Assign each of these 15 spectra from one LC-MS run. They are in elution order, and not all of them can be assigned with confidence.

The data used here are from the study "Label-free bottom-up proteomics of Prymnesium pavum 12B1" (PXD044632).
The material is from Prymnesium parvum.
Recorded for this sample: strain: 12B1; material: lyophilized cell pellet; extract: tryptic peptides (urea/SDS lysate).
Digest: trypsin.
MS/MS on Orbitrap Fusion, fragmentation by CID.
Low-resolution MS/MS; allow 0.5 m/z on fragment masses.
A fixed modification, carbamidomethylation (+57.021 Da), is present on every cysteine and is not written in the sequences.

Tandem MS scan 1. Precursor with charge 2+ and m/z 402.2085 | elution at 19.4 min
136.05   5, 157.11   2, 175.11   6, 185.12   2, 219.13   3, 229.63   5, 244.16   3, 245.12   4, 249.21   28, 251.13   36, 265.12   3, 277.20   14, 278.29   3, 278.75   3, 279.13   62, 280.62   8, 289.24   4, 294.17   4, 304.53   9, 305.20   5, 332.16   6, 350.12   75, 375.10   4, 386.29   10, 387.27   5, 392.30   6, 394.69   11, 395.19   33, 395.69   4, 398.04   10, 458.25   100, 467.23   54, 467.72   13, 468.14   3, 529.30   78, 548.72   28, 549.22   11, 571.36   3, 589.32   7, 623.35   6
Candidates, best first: no confident match
Precursor neutral mass: 802.402 Da

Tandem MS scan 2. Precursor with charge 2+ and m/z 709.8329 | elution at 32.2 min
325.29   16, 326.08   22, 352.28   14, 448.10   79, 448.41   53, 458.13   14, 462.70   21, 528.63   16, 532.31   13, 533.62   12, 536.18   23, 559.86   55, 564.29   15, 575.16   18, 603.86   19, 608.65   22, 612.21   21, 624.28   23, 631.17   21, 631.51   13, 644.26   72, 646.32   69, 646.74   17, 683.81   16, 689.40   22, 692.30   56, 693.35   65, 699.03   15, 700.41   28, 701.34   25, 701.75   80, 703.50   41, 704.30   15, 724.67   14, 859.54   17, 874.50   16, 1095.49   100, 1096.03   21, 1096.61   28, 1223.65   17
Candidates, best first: unidentified
Precursor neutral mass: 1417.651 Da

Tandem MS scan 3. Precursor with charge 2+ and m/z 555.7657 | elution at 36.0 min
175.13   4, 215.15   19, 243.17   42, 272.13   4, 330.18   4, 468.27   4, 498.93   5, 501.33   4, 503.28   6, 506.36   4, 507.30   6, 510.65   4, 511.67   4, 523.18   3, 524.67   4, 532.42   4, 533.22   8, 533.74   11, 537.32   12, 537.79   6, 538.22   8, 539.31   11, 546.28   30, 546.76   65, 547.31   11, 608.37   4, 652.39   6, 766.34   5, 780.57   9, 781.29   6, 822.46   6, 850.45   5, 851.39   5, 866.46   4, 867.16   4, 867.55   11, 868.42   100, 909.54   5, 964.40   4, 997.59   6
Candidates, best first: no confident match
Precursor neutral mass: 1109.517 Da

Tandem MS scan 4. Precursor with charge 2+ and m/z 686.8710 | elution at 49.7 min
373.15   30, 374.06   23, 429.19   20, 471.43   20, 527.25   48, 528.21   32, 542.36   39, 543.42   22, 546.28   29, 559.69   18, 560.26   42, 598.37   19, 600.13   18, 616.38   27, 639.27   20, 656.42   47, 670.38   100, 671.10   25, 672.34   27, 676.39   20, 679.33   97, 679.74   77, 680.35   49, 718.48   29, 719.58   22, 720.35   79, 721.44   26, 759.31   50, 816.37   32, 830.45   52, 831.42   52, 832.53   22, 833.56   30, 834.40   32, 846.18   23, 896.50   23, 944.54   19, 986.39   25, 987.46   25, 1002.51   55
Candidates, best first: none found
Precursor neutral mass: 1371.727 Da

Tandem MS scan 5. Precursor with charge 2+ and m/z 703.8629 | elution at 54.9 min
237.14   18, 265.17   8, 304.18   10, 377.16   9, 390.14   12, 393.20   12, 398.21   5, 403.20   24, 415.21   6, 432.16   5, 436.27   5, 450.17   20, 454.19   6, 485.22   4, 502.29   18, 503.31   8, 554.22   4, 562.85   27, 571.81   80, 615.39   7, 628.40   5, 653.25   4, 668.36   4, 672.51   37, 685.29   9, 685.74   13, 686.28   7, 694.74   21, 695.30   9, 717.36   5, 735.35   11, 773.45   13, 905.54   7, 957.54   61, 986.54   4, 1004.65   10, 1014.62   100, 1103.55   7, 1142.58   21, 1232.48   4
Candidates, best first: unassigned
Precursor neutral mass: 1405.711 Da

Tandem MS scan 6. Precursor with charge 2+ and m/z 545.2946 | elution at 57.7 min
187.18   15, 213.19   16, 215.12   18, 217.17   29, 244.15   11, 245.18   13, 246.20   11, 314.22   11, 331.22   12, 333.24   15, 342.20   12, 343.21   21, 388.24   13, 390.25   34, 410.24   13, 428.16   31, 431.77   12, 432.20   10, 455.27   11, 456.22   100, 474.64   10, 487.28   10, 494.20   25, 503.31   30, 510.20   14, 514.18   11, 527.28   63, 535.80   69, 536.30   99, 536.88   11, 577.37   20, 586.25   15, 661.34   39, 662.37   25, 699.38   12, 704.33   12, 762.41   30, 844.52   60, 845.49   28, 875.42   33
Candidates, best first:
1) TLLDASTGVGR (moderate)
Precursor neutral mass: 1088.575 Da
Labelled peaks:
- p-H2O++, 536.30
- y(9), 875.42
- y(8), 762.41
- b(2), 215.12
- a(2), 187.18
- y(4), 388.24
- y(5)++, 245.18
- y(3), 331.22
- y(3)-NH3, 314.22
- b(5), 514.18

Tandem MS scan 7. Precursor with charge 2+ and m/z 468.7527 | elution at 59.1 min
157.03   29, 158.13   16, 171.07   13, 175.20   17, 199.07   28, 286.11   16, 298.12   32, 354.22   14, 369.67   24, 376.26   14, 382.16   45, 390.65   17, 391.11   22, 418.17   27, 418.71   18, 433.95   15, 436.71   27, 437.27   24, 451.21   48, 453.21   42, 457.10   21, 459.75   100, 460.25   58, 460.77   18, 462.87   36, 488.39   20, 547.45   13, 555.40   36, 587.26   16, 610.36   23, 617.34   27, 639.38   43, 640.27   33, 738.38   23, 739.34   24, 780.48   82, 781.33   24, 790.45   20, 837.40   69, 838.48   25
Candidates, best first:
1) VGYEELVK (high)
Mods: none
Share of listed intensity explained: 34%
Bond coverage: 5 of 7
Organism: Prymnesium parvum
Precursor neutral mass: 935.491 Da
Residues whose order the peaks leave open: E5-V7
Labelled peaks:
- p-H2O++, 459.75
- y(6), 780.48
- y(7), 837.40
- b(2), 157.03
- y(5), 617.34
- y(7) isotope, 838.48
- y(6) isotope, 781.33
- b(7), 790.45
- y(4), 488.39
- y(6)++, 390.65

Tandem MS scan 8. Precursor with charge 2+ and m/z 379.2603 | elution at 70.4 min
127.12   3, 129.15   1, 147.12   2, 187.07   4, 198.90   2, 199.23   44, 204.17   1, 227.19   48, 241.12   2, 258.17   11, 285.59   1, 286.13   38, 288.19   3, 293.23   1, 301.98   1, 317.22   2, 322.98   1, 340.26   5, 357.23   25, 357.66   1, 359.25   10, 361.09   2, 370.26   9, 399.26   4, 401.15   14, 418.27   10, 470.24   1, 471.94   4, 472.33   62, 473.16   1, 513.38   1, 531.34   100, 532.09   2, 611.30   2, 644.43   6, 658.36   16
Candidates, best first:
1) LLLTIGK (high)
Mods: none
Share of listed intensity explained: 55%
Bond coverage: 6 of 6
Organism: Prymnesium parvum
Precursor neutral mass: 756.506 Da
Residues whose order the peaks leave open: none
Labelled peaks:
- y(5), 531.34
- b(2), 227.19
- a(2), 199.23
- y(4)-NH3, 401.15
- y(4), 418.27
- p-H2O++, 370.26
- y(6), 644.43
- b(3), 340.26
- y(2)-NH3, 187.07
- y(3), 317.22
- y(1), 147.12
- y(2), 204.17

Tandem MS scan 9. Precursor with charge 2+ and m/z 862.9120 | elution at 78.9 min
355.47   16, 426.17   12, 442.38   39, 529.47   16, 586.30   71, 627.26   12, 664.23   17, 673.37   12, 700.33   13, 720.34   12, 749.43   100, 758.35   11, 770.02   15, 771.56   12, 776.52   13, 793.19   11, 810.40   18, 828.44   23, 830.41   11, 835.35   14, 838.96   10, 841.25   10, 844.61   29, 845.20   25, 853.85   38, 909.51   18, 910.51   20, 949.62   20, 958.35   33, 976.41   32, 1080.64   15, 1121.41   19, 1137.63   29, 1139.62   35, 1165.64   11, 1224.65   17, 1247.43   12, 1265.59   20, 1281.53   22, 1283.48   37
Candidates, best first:
1) ADVSAGSGMTVYGSPLGR (very high)
Mods: none
Share of listed intensity explained: 70%
Bond coverage: 11 of 17
Organism: Prymnesium parvum
Precursor neutral mass: 1723.809 Da
Residues whose order the peaks leave open: A1-D2, S4-A5, T10-V11, P15-R18
Labelled peaks:
- y(7), 749.43
- y(6), 586.30
- y(4), 442.38
- p-H2O++, 853.85
- b(14), 1283.48
- b(12), 1139.62
- b(11)-H2O, 958.35
- b(11), 976.41
- y(11), 1137.63
- y(13), 1281.53
- y(9), 949.62
- b(14)-H2O, 1265.59
- b(12)-H2O, 1121.41
- y(12), 1224.65
- y(5), 529.47
- y(10), 1080.64
- y(16)++, 770.02
- b(9), 776.52
- b(5)-H2O, 426.17
- y(15)++, 720.34
- b(8)-H2O, 627.26
- y(8)-H2O, 830.41
- b(9)-H2O, 758.35

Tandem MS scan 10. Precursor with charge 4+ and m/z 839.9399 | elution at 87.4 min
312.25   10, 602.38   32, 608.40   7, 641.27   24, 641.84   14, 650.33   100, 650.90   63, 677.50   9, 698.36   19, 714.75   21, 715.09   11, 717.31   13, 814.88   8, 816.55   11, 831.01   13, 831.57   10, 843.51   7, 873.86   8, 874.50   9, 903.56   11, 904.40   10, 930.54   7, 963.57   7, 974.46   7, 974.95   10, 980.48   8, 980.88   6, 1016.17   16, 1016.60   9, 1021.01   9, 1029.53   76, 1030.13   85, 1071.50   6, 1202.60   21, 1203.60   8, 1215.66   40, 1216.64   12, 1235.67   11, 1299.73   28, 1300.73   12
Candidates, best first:
1) TPLPDQVVIHDPKEELFVPPTTSVDPTKEK (high)
Mods: none
Share of listed intensity explained: 56%
Bond coverage: 10 of 29
Organism: Prymnesium parvum
Precursor neutral mass: 3355.730 Da
Residues whose order the peaks leave open: T1-L3, P4-I9, H10-D11, P12-F17, P20-T22, P26-K30
Labelled peaks:
- y(12)++, 650.33
- b(18)++, 1029.53
- b(11), 1215.66
- y(5), 602.38
- y(12), 1299.73
- y(11), 1202.60
- y(19)+++, 714.75
- y(27)+++, 1016.17
- y(6), 717.31
- y(12) isotope, 1300.73
- b(11) isotope, 1216.64
- y(7), 816.55
- y(8), 903.56
- b(3), 312.25
- b(17)++, 980.48
- y(11) isotope, 1203.60
- b(11)++, 608.40
- b(9), 963.57
- y(19)++, 1071.50

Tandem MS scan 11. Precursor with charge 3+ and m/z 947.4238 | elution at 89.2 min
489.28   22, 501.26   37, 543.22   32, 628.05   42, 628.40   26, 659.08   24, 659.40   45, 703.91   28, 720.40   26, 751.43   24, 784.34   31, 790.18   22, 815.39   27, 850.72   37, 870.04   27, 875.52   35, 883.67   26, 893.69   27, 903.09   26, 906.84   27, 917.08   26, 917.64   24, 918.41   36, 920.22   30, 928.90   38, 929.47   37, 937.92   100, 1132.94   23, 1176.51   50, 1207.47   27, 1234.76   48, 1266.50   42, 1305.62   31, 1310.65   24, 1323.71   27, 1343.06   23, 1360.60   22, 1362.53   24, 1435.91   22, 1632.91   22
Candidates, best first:
1) MGMDLLREEDAQQFDGESDATPAVSK (high)
Mods: none
Share of listed intensity explained: 18%
Bond coverage: 6 of 25
Precursor neutral mass: 2839.250 Da
Residues whose order the peaks leave open: M1-E9, D10-A11, D15-E17, S18-T21, P22-K26
Labelled peaks:
- y(12), 1176.51
- b(8)-NH3, 929.47
- y(5), 501.26
- y(9), 875.52
- y(13), 1323.71
- y(17)++, 883.67
- y(15)++, 790.18

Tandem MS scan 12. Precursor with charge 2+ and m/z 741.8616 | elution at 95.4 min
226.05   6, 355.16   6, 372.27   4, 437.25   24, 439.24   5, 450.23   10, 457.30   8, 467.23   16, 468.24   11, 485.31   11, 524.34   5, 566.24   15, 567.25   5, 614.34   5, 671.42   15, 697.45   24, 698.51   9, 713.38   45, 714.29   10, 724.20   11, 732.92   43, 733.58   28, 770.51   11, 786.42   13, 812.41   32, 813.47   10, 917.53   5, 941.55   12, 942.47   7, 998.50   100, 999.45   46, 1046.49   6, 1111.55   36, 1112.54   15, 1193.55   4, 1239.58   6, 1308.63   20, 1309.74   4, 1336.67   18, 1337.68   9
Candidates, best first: unassigned
Precursor neutral mass: 1481.709 Da

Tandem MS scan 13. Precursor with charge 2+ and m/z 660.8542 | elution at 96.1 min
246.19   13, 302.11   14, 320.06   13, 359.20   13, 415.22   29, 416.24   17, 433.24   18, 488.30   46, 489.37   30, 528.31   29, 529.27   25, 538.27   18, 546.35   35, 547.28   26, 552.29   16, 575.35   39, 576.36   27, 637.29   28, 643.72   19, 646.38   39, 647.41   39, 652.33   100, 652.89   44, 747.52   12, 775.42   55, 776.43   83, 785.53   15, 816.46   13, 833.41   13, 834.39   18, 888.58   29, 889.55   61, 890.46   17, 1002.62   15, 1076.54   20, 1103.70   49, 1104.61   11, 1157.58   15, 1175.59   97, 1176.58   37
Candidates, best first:
1) SMTLLEASELVK (very high)
Mods: none
Share of listed intensity explained: 40%
Bond coverage: 9 of 11
Organism: Prymnesium parvum
Precursor neutral mass: 1319.694 Da
Residues whose order the peaks leave open: S1-M2, V11-K12
Labelled peaks:
- p-H2O++, 652.33
- y(7), 775.42
- y(4), 488.30
- y(6), 646.38
- y(5), 575.35
- b(5), 546.35
- y(8), 888.58
- b(4)-H2O, 415.22
- b(5)-H2O, 528.31
- b(4), 433.24
- y(10)++, 552.29
- b(3)-H2O, 302.11
- b(3), 320.06
- y(3), 359.20
- b(8), 833.41
- y(2), 246.19

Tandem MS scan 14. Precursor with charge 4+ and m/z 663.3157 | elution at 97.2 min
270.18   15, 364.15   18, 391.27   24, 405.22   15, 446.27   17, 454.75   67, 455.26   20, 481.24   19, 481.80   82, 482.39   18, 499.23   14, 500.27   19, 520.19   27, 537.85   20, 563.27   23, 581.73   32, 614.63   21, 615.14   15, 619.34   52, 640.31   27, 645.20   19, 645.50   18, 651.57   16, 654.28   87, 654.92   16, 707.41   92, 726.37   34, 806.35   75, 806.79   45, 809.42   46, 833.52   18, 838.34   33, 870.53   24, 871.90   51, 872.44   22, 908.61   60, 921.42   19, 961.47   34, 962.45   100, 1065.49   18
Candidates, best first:
1) LVRPEVDVMCTAFHDNEETFLK (low)
Precursor neutral mass: 2649.234 Da
Labelled peaks:
- y(13)++, 806.35
- b(8)++, 454.75
- b(8), 908.61
- y(14)++, 871.90
- b(7), 809.42
- y(12)++, 726.37
- y(14)+++, 581.73
- b(9)++, 520.19
- y(10)++, 640.31
- y(15)+++, 614.63
- y(15)++, 921.42
- b(7)++, 405.22

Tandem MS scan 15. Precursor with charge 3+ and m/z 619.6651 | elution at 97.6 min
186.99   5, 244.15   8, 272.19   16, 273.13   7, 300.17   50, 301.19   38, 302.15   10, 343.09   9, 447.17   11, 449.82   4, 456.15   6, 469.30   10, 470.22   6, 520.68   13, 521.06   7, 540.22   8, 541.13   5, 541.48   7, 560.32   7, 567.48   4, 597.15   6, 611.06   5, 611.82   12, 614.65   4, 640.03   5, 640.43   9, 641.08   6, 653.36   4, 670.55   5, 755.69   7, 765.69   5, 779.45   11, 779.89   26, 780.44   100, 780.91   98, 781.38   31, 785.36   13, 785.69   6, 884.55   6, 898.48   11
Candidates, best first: none found
Precursor neutral mass: 1855.973 Da